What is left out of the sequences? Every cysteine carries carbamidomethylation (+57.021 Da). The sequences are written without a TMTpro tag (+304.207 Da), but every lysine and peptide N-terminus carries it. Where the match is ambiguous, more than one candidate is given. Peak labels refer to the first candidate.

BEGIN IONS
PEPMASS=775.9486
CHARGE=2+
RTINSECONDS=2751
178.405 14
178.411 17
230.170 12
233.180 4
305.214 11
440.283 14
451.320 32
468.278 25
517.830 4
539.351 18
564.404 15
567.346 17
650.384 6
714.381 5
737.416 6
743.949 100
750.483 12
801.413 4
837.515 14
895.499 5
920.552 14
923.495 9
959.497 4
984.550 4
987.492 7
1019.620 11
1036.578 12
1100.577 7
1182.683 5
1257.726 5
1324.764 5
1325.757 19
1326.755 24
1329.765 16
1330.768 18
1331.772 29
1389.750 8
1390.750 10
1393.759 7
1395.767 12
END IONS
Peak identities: y1 451.320, y2 564.404, y3 750.483, y4 837.515, y5 984.550, b1 468.278, b2 567.346, b3 714.381, b4 801.413, b5 987.492, b6 1100.577, y5-CH4SO 920.552, y6-CH4SO 1019.620, b3-CH4SO 650.384, b4-CH4SO 737.416, b5-CH4SO 923.495, b6-CH4SO 1036.578, a1 440.283, a2 539.351, a5 959.497, precursor-CH4SO^2 743.949, cleaved tag 305.214
Suggested sequence: YVM[Oxidation]SWIK
Chance of being right: 0.99
Could also be: none found
Mods: oxidation on M3 | Monoisotopic mass: 1549.8824 Da | Error: +0.2 ppm | Share of listed intensity explained: 62% | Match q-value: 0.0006 | Protein's organism: Homo sapiens | Neutral mass: 1549.883 Da | Order not fixed by the main ion series: none

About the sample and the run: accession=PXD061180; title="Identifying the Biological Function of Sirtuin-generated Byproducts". The sample material stems from Homo sapiens. Sample conditions: strain: HCT116; material: cell lysate; extract: soluble fraction after 48-58 °C heat gradient; multiplexed treatments: water control, O-acetyl-ADP-ribose, ADP-ribose, nicotinamide, NAD, AMP (1 mM each). The protease here was trypsin. These are HCD spectra acquired on Orbitrap Fusion Lumos.